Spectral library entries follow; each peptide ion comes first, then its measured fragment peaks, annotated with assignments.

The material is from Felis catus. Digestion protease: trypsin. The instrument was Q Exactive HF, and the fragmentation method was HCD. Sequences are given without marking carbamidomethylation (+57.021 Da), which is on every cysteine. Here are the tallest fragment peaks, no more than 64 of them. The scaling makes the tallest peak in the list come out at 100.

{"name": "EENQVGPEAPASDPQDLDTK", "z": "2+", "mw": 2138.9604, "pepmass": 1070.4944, "masses": [147.112, 155.082, 175.118, 186.076, 187.072, 204.088, 226.082, 226.119, 227.102, 228.135, 241.082, 243.109, 246.157, 248.162, 259.093, 284.125, 298.142, 325.150, 337.112, 341.146, 342.178, 354.144, 355.122, 363.191, 371.157, 372.153, 373.137, 388.221, 390.163, 420.231, 424.187, 466.157, 476.275, 483.182, 484.179, 501.195, 537.234, 555.237, 569.257, 582.255, 583.242, 591.294, 600.261, 711.298, 731.872, 763.865, 798.399, 816.411, 897.934, 931.434, 939.404, 945.453, 972.453, 1018.470, 1026.507, 1115.563, 1186.557, 1257.595, 1258.614, 1294.521, 1308.602, 1483.697, 1522.708, 1540.709], "heights": [11, 5, 4, 4, 4, 17, 6, 4, 5, 4, 19, 38, 5, 14, 6, 6, 4, 4, 6, 12, 5, 6, 31, 11, 14, 26, 5, 16, 13, 9, 4, 12, 6, 21, 4, 21, 4, 6, 18, 12, 5, 6, 5, 5, 4, 4, 7, 100, 5, 5, 12, 4, 32, 5, 4, 10, 34, 18, 5, 5, 14, 17, 4, 30], "annotation": ["y1", "GP internal", "", "", "", "", "", "PQ internal", "PE internal", "QV internal", "b2-18", "NQ internal", "", "y2", "b2", "GPE internal", "PEA internal", "", "", "DPQ internal", "NQV internal", "ENQ-18 internal", "b3-18", "y3", "PASD internal", "ENQ internal", "b3", "", "", "", "", "", "y4", "b4-18", "", "b4", "", "", "PQDLD internal", "b5-18", "b5-17", "y5", "b5", "", "", "", "y7-18", "y7", "", "y8", "", "", "", "y9", "", "", "y11", "y12", "", "", "", "y14", "y15-18", "y15"]}
Chance of being right: 99%